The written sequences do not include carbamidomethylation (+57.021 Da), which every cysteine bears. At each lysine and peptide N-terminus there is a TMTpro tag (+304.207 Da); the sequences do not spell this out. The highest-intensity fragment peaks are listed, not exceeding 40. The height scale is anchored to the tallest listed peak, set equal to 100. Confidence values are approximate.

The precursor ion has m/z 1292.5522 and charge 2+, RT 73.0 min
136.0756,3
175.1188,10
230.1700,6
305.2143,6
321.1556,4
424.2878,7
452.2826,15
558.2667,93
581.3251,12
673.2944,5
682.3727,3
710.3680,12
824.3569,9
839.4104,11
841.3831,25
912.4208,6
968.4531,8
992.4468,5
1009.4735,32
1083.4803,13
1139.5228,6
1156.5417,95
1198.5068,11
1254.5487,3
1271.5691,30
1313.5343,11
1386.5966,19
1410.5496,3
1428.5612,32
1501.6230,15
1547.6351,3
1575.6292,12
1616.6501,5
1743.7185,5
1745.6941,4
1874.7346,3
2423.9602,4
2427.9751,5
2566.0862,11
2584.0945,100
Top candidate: FEEEEDDDDFPAPADGYYR
Certainty: firm
Elemental formula: C108[13C]7H155N23[15N]2O43
Calculated monoisotopic mass: 2583.0886 Da
Intensity explained: 96%
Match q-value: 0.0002
Observed mass: 2583.090 Da
Residues the ladder does not order: P13-A14, G16-Y18
Assignments: 136.0756 -> Y immonium, 175.1188 -> y1, 305.2143 -> intact tag, 321.1556 -> y2-NH3, 424.2878 -> a1, 452.2826 -> b1, 558.2667 -> y4, 581.3251 -> b2, 673.2944 -> y5, 682.3727 -> a3, 710.3680 -> b3, 824.3569 -> y7-NH3, 839.4104 -> b4, 841.3831 -> y7, 912.4208 -> y8, 968.4531 -> b5, 992.4468 -> y9-NH3, 1009.4735 -> y9, 1083.4803 -> b6, 1139.5228 -> y10-NH3, 1156.5417 -> y10, 1198.5068 -> b7, 1254.5487 -> y11-NH3, 1271.5691 -> y11, 1313.5343 -> b8, 1386.5966 -> y12, 1410.5496 -> b9-H2O, 1428.5612 -> b9, 1501.6230 -> y13, 1547.6351 -> a10, 1575.6292 -> b10, 1616.6501 -> y14, 1743.7185 -> b12, 1745.6941 -> y15, 1874.7346 -> y16, 2584.0945 -> p

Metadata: The sample under study is from Rattus norvegicus. Protease for the digest: trypsin. Measurements were performed with Q Exactive HF as the instrument.